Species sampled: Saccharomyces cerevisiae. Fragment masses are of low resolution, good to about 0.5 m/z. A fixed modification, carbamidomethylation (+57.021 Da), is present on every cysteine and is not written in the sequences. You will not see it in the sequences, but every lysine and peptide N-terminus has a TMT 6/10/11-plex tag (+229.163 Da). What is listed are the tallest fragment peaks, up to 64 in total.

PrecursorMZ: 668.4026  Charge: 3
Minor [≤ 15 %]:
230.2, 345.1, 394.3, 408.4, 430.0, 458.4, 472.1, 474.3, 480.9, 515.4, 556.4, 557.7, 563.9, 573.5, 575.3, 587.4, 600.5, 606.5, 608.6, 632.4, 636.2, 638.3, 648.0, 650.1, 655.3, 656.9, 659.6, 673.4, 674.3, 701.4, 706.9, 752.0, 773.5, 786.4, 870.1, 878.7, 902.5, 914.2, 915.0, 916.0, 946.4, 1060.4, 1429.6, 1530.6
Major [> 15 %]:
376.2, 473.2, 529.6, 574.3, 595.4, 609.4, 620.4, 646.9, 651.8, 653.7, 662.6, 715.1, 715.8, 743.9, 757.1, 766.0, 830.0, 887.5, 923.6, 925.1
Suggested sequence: DIKQNCLVTPK
Confidence: 99%
PTMs: only the fixed ones
Molecular formula: C80[13C]12H158N19[15N]3O24S
Share of listed intensity explained: 53%
Bonds covered: 10 of 10
Source protein: Transcriptional regulator MIT1 (MIT1, P40002)
Protein positions: 196-206
Precursor neutral mass: 2002.186 Da
Residues the ladder does not order: none
Annotated peaks: b6++ 609.4 | y2 473.2 | b9++ 766.0 | b8++ 715.8 | y3 574.3 | p-H2O+++ 662.6 | b5++ 529.6 | b9-H2O++ 757.1 | y10++ 830.0 | y1 376.2 | y5 786.4 | b7-H2O++ 656.9 | b4++ 472.1 | y2 isotope 474.3 | y9++ 773.5 | y4 673.4 | b1 345.1 | y3 isotope 575.3 | y3-H2O 556.4 | a2 430.0 | y6 946.4 | b3++ 408.4 | b6-H2O++ 600.5 | y7 1060.4 | y4-H2O 655.3 | b8 1429.6 | y4 isotope 674.3 | b9 1530.6